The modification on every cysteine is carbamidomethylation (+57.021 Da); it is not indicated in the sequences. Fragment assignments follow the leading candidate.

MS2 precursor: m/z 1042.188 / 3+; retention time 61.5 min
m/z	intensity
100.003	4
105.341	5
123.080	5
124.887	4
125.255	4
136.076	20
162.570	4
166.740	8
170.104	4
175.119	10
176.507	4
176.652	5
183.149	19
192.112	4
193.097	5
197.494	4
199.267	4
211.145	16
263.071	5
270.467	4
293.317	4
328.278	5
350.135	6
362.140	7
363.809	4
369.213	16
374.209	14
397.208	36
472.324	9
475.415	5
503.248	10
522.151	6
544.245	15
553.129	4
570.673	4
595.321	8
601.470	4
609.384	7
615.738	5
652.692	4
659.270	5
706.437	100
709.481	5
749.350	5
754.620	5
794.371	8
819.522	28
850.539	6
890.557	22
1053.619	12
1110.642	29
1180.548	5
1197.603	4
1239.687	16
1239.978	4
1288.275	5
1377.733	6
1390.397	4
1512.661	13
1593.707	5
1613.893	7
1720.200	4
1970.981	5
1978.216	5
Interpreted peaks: 706.437 -> y6+; 1110.642 -> y10+; 819.522 -> y7+; 890.557 -> y8+; 136.076 -> Imm-Y; 183.149 -> PI-CO internal; 211.145 -> PI internal; 1239.687 -> y11+; 374.209 -> PIY internal; 1053.619 -> y9+; 503.248 -> PIYE internal; 175.119 -> y1+; 472.324 -> y4+; 609.384 -> y5+; 350.135 -> YEG internal
Potential peptides:
1) (+42.01)-TGIVMDSGDGVTHTVPIYEGYALPHAILR (90%)
Molecular formula: C140H218N36O43S | Explained intensity: 51% | Bond coverage: 9 of 28 | Precursor neutral mass: 3123.542 Da | Residues the ladder does not order: T1-Y18, A26-L28

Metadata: Taxon: Homo sapiens. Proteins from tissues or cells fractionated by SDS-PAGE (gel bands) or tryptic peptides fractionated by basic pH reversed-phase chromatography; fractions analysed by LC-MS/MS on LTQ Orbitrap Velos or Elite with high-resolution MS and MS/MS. Experimental condition: clinical group: histologically normal; time: adult; material: natural killer cells; extract: basic reversed-phase peptide fractionation; method: basic reversed-phase fractionation, LTQ Orbitrap Velos; fraction: 04. Fragmentation by HCD.